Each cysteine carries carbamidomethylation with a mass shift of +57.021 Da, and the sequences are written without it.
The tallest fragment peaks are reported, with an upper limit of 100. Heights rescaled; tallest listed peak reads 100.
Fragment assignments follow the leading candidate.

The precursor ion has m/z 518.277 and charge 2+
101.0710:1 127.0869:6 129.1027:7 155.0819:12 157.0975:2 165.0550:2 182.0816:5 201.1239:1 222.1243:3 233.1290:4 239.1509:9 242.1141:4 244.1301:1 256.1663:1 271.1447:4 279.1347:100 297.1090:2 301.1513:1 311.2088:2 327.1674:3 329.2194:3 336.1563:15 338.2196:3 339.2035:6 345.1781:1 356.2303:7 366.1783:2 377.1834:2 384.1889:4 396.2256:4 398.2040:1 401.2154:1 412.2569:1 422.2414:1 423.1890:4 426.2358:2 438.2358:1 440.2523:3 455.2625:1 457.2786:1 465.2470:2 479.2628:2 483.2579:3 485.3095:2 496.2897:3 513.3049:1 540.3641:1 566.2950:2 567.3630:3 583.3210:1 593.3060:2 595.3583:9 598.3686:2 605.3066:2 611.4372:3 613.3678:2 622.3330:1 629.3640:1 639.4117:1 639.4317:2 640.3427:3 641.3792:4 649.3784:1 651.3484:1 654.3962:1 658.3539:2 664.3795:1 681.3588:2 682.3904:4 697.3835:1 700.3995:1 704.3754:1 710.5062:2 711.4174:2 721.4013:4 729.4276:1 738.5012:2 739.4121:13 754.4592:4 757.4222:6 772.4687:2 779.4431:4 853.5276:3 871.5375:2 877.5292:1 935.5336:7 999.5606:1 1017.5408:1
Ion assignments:
182.0816,y1
279.1347,y2
336.1563,y3
423.1890,y4
356.2303,b3
457.2786,b4
613.3678,b6
700.3995,b7
757.4222,b8
239.1509,b2-18
338.2196,b3-18
339.2035,b3-17
440.2523,b4-17
496.2897,b5-18
595.3583,b6-18
682.3904,b7-18
739.4121,b8-18
101.0710,a1
729.4276,a8
127.0869,int GP-28
129.1027,int GV-28
155.0819,int GP
157.0975,int GV
201.1239,int VT
242.1141,int SGP
244.1301,int GVS
301.1513,int GVSG
311.2088,int KVT-18
329.2194,int KVT
345.1781,int TGVS
Match: QKVTGVSGPY (confidence 99%)
Modified residues: none; Elemental formula: C46H74N12O15; Theoretical neutral mass: 1034.5397 Da; Matched intensity: 65%; Backbone bonds with an ion: 6 of 9; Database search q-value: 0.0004; Source protein: ATP synthase F(0) complex subunit B2, mitochondrial (asb-2, Q19126); Residues: 121-130; Organism: Caenorhabditis elegans; Observed mass: 1034.539 Da

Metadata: Sample: Caenorhabditis elegans. The protease here was chymotrypsin.